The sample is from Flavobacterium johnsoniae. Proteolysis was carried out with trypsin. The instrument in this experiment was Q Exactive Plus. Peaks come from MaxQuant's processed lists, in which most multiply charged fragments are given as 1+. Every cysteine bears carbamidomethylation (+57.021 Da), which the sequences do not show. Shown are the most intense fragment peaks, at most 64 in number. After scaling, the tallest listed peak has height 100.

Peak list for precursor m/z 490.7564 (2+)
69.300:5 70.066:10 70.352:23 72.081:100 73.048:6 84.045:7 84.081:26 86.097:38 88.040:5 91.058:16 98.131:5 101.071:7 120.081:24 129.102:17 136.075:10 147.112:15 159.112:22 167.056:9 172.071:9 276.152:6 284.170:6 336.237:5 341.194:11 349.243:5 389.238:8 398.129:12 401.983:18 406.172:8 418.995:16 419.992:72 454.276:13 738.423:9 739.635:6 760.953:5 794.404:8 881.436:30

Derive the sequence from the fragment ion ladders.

A neutral mass of 979.498 Da follows from the precursor at m/z 490.7564 with charge 2+.

y ladder (C-terminus first), start = water + proton (19.018):
y1 147.112: +128.094 = K
y2 276.152: +129.040 = E
y3 389.238: +113.086 = L/I
y ion 794.404: +405.166 = unidentified residues
y ion 881.436: +87.032 = S
Last y ion to MH+: 99.07 = V

Sequence with mass gaps: VS<gap 405.166>LEK. Each L may be isoleucine.

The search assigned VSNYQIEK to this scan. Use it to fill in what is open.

405.166 Da is NYQ, whose residues add up to 405.165.
Calculated mass 979.497 Da; observed 979.498 Da.

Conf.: 99%
What each peak is: {"72.081": "Imm-V", "84.045": "Imm-E-H2O", "84.081": "Imm-K-NH3", "86.097": "Imm-L/I", "101.071": "Imm-Q", "129.102": "y1-H2O", "136.075": "Imm-Y", "147.112": "y1", "159.112": "a2", "276.152": "y2", "389.238": "y3", "406.172": "internal-NYQ", "794.404": "y6", "881.436": "y7"}